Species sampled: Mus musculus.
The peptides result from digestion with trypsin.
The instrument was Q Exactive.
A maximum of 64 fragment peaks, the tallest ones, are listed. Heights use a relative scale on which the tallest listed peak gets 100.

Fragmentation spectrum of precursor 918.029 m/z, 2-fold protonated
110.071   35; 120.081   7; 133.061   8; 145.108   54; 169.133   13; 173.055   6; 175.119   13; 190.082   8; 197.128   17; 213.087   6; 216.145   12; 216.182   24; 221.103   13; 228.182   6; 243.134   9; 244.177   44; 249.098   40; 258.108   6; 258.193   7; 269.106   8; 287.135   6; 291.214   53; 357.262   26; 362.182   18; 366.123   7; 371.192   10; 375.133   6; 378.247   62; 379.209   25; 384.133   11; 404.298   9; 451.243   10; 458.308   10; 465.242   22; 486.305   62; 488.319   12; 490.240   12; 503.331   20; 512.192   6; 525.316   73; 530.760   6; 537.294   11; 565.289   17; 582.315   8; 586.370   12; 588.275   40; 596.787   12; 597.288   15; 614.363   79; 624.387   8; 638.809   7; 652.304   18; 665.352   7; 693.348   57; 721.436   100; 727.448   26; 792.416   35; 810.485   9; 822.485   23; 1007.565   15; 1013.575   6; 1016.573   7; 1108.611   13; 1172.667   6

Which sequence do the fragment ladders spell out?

Given a precursor m/z of 918.029 and a charge of 2+, the neutral mass equals 1834.043 Da.

y ladder (C-terminus first), start = water + proton (19.018):
y1 291.214: +272.196 = K(+144.10)
y2 378.247: +87.033 = S
y3 525.316: +147.069 = F
y4 624.387: +99.071 = V
y5 721.436: +97.049 = P
y6 822.485: +101.049 = T
y8 1007.565: +185.080 = a gap consistent with A + N, or G + Q
y9 1108.611: +101.046 = T
Gap from the last y ion to MH+: 726.44 = unidentified residues

The b ions, taken from the N-terminus, build up from a proton (1.007):
b1 244.177: +243.170 = V with the terminal +144.10
b2 357.262: +113.085 = L/I
b3 486.305: +129.043 = E
b4 614.363: +128.058 = Q
b5 727.448: +113.085 = L/I
b ion 1013.575: +286.127 = unidentified residues

The steps fix (+144.10)-VLEQLT{185.080}TPVFSK(+144.10), where a mass stands for residues that they leave open. Mass does not tell L from I, so L stands for either.

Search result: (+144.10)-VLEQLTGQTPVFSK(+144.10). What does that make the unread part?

185.080 Da is GQ, whose residues add up to 185.080.
Calculated mass 1834.044 Da; observed 1834.043 Da.

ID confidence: almost certain
What each peak is:
291.21: y1
378.25: y2
525.32: y3
624.39: y4
721.44: y5
822.49: y6
1007.57: y8
1108.61: y9
244.18: b1
357.26: b2
486.31: b3
614.36: b4
727.45: b5
1013.58: b8
810.49: b6-H2O
216.18: a1
458.31: a3
586.37: a4
169.13: int(PV-CO)
197.13: int(PV)
243.13: int(LE)
258.11: int(EQ)
287.14: int(TGQ)
371.19: int(LEQ)
120.08: immonium F
145.11: cleaved tag